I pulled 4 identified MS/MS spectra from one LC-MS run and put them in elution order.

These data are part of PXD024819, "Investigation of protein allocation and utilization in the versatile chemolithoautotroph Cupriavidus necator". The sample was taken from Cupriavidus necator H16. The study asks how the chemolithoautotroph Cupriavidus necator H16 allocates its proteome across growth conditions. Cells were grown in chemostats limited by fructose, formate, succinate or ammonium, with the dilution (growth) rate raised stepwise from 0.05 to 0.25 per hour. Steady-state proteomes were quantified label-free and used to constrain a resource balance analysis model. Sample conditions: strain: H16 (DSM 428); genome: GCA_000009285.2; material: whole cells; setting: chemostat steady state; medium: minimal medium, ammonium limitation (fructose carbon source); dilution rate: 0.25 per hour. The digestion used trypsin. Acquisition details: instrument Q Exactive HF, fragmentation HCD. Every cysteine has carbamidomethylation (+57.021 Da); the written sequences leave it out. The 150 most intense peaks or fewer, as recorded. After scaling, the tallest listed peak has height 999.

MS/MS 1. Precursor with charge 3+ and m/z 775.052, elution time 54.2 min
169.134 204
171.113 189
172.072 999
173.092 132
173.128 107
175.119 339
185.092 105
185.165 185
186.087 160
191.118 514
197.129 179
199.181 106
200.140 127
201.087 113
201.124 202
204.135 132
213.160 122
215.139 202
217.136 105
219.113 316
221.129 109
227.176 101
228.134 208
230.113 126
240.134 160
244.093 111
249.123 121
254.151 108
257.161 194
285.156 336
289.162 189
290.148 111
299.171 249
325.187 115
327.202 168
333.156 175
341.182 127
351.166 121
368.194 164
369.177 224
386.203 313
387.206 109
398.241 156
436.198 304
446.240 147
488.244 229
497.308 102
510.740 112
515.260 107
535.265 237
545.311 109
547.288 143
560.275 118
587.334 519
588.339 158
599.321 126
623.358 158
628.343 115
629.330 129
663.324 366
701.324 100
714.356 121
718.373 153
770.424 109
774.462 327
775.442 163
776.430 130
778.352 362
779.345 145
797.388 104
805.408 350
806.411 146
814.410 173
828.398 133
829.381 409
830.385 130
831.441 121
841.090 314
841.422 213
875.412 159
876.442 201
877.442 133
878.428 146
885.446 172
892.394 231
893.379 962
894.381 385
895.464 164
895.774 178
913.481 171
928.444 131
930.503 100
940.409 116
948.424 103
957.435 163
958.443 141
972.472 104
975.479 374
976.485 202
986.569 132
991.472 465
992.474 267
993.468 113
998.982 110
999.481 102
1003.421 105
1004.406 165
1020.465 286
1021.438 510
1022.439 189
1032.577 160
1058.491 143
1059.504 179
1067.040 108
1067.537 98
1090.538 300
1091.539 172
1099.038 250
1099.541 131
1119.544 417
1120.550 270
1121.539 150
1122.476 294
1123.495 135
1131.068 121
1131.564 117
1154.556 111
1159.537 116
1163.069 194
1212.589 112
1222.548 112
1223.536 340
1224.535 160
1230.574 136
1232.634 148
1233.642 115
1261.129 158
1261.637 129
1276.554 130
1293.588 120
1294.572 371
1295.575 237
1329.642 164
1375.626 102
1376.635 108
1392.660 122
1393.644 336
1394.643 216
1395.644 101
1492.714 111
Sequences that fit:
1. GNITFANLVVATTQN(deam)N(deam)QVM(ox)NR (98%)
Formula: C97H159N29O35S | Theoretical neutral mass: 2322.1274 Da | Matched intensity: 42% | Backbone bonds with an ion: 16 of 20 | Order not fixed by the main ion series: G1-N2, F5-L8
Peak annotations: 172.07: b2, 893.38: y7, 1021.44: y8, 829.38: y7-CH4SO, 894.38: y7 iso1, 1294.57: y11, 663.32: y5, 778.35: y6, 1223.54: y10, 175.12: y1, 285.16: b3, 1393.64: y12, 386.20: b4, 436.20: y3, 1122.48: y9, 299.17: internal ANL, 1295.58: y11 iso1, 535.27: y4, 369.18: b4-NH3, 1394.64: y12 iso1, 257.16: a3, 1022.44: y8 iso1, 289.16: y2, 1059.50: y9-CH4SO iso1, 333.16: internal FAN, 814.41: b8-NH3, 913.48: b9-NH3, 327.20: internal NLV, 1004.41: y8-NH3, 1329.64: y12-CH4SO, 368.19: b4-H2O, 957.44: y8-CH4SO, 1224.54: y10 iso1, 398.24: internal ANLV, 446.24: internal FANL, 1058.49: y9-CH4SO, 958.44: y8-CH4SO iso1, 1230.57: y11-CH4SO, 830.39: y7-CH4SO iso1, 1276.55: y11-H2O, 714.36: y6-CH4SO, 831.44: b8, 1159.54: y10-CH4SO, 1492.71: y13, 387.21: b4 iso1, 1376.64: y12-H2O iso1, 515.26: b5-H2O, 1375.63: y12-H2O, 1395.64: y12 iso2, 930.50: b9, 701.32: b7-NH3

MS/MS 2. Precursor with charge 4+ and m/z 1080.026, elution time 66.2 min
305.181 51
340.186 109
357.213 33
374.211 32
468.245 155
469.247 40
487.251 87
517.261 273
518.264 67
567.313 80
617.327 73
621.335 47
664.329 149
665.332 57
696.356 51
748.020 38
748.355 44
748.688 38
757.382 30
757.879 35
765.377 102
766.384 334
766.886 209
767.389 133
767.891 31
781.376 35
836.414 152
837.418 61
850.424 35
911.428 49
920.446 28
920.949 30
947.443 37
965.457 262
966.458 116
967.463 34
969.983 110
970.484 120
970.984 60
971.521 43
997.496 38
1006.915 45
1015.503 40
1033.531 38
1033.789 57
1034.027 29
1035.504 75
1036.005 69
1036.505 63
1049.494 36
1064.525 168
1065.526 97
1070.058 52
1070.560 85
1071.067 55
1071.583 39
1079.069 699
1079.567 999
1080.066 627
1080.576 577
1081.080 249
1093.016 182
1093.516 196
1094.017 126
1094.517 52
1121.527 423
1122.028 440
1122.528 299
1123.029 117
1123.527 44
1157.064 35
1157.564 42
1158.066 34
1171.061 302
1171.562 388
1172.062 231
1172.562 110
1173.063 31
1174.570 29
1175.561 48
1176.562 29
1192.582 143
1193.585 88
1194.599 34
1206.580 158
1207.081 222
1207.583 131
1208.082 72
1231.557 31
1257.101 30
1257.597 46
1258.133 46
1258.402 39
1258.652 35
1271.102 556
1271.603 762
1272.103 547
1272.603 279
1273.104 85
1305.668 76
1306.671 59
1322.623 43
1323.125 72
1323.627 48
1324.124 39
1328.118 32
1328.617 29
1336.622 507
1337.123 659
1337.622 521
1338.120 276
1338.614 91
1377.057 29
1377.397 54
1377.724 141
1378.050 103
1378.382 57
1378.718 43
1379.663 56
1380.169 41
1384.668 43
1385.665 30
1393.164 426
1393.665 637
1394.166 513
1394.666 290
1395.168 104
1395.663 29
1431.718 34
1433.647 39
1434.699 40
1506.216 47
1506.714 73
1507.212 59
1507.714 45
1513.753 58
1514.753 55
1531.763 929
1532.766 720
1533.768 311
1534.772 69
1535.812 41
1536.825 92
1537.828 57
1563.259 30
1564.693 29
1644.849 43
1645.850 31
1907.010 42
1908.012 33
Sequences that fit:
1. TVAELMHEGTTVLGREDVMDGVAEMIPEIQVEATFPDGTK via the M+1 peak (99%)
Formula: C185H299N47O65S3 | Theoretical neutral mass: 4315.0698 Da | Matched intensity: 73% | Backbone bonds with an ion: 21 of 39 | Order not fixed by the main ion series: T1-E8, G9-D17, P36-D37, G38-K40
Peak annotations: 1531.76: y14, 1271.60: b24++ iso1, 1532.77: y14 iso1, 1337.12: b25++ iso1, 1393.67: b26++ iso1, 1271.10: b24++, 1272.10: b24++ iso2, 1337.62: b25++ iso2, 1394.17: b26++ iso2, 1336.62: b25++, 1122.03: b21++ iso1, 1393.16: b26++, 1121.53: b21++, 1171.56: b22++ iso1, 766.38: y14++, 1533.77: y14 iso2, 1171.06: b22++, 1122.53: b21++ iso2, 1394.67: b26++ iso3, 1272.60: b24++ iso3, 1338.12: b25++ iso3, 517.26: y5, 965.46: y9, 1172.06: b22++ iso2, 1207.08: b23++ iso1, 766.89: y14++ iso1, 1093.52: b20++ iso1, 1093.02: b20++, 1064.53: y10, 1206.58: b23++, 468.25: internal PEIQ, 836.41: y8, 664.33: y6, 1192.58: y11, 767.39: y14++ iso2, 1207.58: b23++ iso2, 1094.02: b20++ iso2, 970.48: b18++ iso1, 1123.03: b21++ iso3, 966.46: y9 iso1, 969.98: b18++, 1172.56: b22++ iso3, 340.19: internal IPE, 765.38: y7, 1065.53: y10 iso1, 1193.59: y11 iso1, 567.31: internal PEIQV, 1305.67: y12, 1035.50: b19++, 1506.71: b28++ iso1, 1208.08: b23++ iso3, 1036.01: b19++ iso1, 1534.77: y14 iso3, 518.26: y5 iso1, 1036.51: b19++ iso2, 837.42: y8 iso1, 970.98: b18++ iso2, 1306.67: y12 iso1, 1507.21: b28++ iso2, 1513.75: y14-H2O, 665.33: y6 iso1, 1514.75: y14-H2O iso1, 1094.52: b20++ iso3, 305.18: y3, 696.36: internal PEIQVE, 911.43: b8, 1175.56: y11-NH3, 1506.22: b28++, 1507.71: b28++ iso3, 748.36: b21+++ iso1, 1644.85: y15, 1434.70: y13, 469.25: internal PEIQ iso1, 748.02: b21+++, 748.69: b21+++ iso2, 947.44: y9-H2O, 757.88: y14-NH3++, 1194.60: y11 iso2, 967.46: y9 iso2, 767.89: y14++ iso3, 1645.85: y15 iso1, 920.95: b17++ iso1, 757.38: y14-H2O++, 1176.56: y11-NH3 iso1, 1174.57: y11-H2O, 920.45: b17++

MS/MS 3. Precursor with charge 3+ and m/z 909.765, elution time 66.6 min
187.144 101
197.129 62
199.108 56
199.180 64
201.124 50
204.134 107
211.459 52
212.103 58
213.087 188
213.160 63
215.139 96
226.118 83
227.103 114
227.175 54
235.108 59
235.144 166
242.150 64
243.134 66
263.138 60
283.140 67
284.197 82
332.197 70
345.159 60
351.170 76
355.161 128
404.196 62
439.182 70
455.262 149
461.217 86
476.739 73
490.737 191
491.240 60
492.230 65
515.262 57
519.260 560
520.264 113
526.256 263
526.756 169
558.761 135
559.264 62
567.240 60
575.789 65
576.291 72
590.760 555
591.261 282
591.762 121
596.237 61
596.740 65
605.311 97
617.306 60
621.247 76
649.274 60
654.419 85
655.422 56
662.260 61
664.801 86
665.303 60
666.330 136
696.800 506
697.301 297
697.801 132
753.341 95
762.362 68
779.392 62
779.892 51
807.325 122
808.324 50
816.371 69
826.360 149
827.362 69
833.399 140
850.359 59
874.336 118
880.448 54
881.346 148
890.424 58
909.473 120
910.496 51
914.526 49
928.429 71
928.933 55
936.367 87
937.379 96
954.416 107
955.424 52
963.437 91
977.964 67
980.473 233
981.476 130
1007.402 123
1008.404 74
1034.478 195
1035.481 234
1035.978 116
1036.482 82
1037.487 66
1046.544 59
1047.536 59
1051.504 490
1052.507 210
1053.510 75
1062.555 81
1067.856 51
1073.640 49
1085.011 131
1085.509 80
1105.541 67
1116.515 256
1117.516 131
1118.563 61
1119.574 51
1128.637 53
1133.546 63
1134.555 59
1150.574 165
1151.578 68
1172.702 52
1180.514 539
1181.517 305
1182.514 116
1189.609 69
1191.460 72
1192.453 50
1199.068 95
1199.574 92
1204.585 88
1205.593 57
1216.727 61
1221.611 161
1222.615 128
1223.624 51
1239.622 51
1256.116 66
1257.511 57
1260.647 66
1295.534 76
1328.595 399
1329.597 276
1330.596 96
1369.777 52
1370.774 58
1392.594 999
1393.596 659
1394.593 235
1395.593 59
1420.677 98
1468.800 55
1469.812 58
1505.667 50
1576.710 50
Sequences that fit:
1. ALFCLGGNFAVALPDPEQCFPAM(ox)GK via the M+1 peak (99%)
Formula: C122H184N30O35S3 | Theoretical neutral mass: 2725.2703 Da | Matched intensity: 67% | Backbone bonds with an ion: 17 of 24 | Order not fixed by the main ion series: A1-F3, G6-N8, P16-E17, P21-A22, G24-K25
Peak annotations: 1392.59: y12, 1393.60: y12 iso1, 519.26: y5, 590.76: y10++, 1180.51: y10, 696.80: y12++, 1051.50: b10, 1328.60: y12-CH4SO, 1181.52: y10 iso1, 697.30: y12++ iso1, 591.26: y10++ iso1, 1329.60: y12-CH4SO iso1, 1116.52: y10-CH4SO, 1394.59: y12 iso2, 1035.48: b10-NH3 iso1, 980.47: b9, 1052.51: b10 iso1, 1034.48: b10-NH3, 213.09: internal PD, 1150.57: b11, 1221.61: b12, 826.36: y7, 455.26: y5-CH4SO, 833.40: b8, 666.33: y6, 558.76: y10-CH4SO++, 697.80: y12++ iso2, 1117.52: y10-CH4SO iso1, 981.48: b9 iso1, 1222.62: b12 iso1, 355.16: internal PEQ, 591.76: y10++ iso2, 1182.51: y10 iso2, 227.10: internal PE, 520.26: y5 iso1, 204.13: y2, 954.42: y8, 605.31: b5, 1330.60: y12-CH4SO iso2, 753.34: y13++, 963.44: b9-NH3, 1204.59: b12-NH3, 664.80: y12-CH4SO++, 284.20: internal VAL, 1036.48: b10-NH3 iso2, 351.17: y3, 1295.53: y11, 1053.51: b10 iso2, 439.18: internal PDPE, 332.20: b3, 827.36: y7 iso1, 816.37: b8-NH3, 762.36: y7-CH4SO, 1151.58: b11 iso1, 1037.49: b10-NH3 iso3, 492.23: b4, 242.15: internal AVA, 1133.55: b11-NH3, 404.20: y4-H2O, 559.26: y10-CH4SO++ iso1, 662.26: internal PEQCF, 567.24: internal PDPEQ, 665.30: y12-CH4SO++ iso1, 1395.59: y12 iso3, 1134.56: b11-NH3 iso1, 890.42: y8-CH4SO, 1205.59: b12-NH3 iso1, 199.11: internal PE-CO, 955.42: y8 iso1, 1223.62: b12 iso2, 1576.71: y14, 1505.67: y13

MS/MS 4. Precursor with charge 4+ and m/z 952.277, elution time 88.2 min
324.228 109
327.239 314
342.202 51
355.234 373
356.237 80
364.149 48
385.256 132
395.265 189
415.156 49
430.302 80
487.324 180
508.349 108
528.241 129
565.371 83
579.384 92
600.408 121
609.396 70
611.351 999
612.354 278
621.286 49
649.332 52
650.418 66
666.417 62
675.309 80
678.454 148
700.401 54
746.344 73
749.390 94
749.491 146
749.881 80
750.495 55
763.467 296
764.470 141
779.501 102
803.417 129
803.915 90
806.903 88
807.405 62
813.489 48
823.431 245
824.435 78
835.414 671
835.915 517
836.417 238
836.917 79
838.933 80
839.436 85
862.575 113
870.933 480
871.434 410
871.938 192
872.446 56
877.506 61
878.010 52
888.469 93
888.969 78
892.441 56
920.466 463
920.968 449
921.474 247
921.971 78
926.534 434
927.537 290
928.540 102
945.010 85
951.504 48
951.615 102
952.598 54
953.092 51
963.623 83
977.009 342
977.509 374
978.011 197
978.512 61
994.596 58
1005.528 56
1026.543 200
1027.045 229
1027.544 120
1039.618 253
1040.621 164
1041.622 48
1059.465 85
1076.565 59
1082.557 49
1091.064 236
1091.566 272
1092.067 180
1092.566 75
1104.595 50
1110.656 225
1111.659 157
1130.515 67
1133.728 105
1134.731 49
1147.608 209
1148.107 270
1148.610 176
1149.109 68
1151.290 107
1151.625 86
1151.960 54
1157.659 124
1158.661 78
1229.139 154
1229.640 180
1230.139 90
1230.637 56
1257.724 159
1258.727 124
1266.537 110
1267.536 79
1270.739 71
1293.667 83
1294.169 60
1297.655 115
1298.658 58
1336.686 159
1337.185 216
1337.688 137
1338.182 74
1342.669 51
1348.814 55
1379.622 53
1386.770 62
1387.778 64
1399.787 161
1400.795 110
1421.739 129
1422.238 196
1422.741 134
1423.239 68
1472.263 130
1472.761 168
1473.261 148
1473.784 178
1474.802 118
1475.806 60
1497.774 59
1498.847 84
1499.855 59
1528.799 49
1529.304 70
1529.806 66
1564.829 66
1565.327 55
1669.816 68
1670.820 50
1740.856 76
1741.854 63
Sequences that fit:
1. ALAVPLLALTGLSQYLEVLVAGDSIAQM(ox)KPDPEPLR via the M+1 peak (99%)
Formula: C172H286N42O52S | Theoretical neutral mass: 3804.0747 Da | Matched intensity: 69% | Backbone bonds with an ion: 21 of 35 | Order not fixed by the main ion series: A1-V4, P5-L6, G11-L12, S13-Q14, S24-I25, A26-K29, P30-D31, P32-E33, P34-R36
Peak annotations: 611.35: y5, 835.41: y15++, 835.92: y15++ iso1, 870.93: y16++, 920.47: y17++, 920.97: y17++ iso1, 871.43: y16++ iso1, 977.51: y18++ iso1, 355.23: b4, 977.01: y18++, 327.24: a4, 612.35: y5 iso1, 1091.57: y20++ iso1, 1148.11: y21++ iso1, 921.47: y17++ iso2, 823.43: y7, 836.42: y15++ iso2, 1091.06: y20++, 1027.05: y19++ iso1, 1337.19: y24++ iso1, 1147.61: y21++, 1026.54: y19++, 978.01: y18++ iso2, 1422.24: y26++ iso1, 871.94: y16++ iso2, 395.27: internal PLLA, 1092.07: y20++ iso2, 1229.64: y22++ iso1, 1148.61: y21++ iso2, 1472.76: y27++ iso1, 1336.69: y24++, 1229.14: y22++, 1473.26: y27++ iso2, 678.45: b7, 749.49: b8, 1337.69: y24++ iso2, 1422.74: y26++ iso2, 385.26: y3, 1472.26: y27++, 803.42: y15-CH4SO++, 1421.74: y26++, 1027.54: y19++ iso2, 1297.66: y11, 862.58: b9, 324.23: internal PLL, 508.35: internal PLLAL, 1133.73: b12, 749.39: y13++, 888.47: y17-CH4SO++, 803.92: y15-CH4SO++ iso1, 1230.14: y22++ iso2, 806.90: y14++, 945.01: y18-CH4SO++, 839.44: y16-CH4SO++ iso1, 565.37: b6, 963.62: b10, 838.93: y16-CH4SO++, 356.24: b4 iso1, 836.92: y15++ iso3, 824.44: y7 iso1, 888.97: y17-CH4SO++ iso1, 921.97: y17++ iso3, 1740.86: y16, 1092.57: y20++ iso3, 1338.18: y24++ iso3, 609.40: internal PLLALT, 1529.30: y28++ iso1, 1423.24: y26++ iso3, 1149.11: y21++ iso3, 1669.82: y15, 1529.81: y28++ iso2, 1741.85: y16 iso1, 807.41: y14++ iso1, 978.51: y18++ iso3, 1497.77: y13, 1298.66: y11 iso1, 1230.64: y22++ iso3, 872.45: y16++ iso3, 750.50: b8 iso1, 1348.81: b14, 649.33: y11++, 342.20: internal LEV, 1670.82: y15 iso1, 1528.80: y28++, 1082.56: y20-NH3++, 1134.73: b12 iso1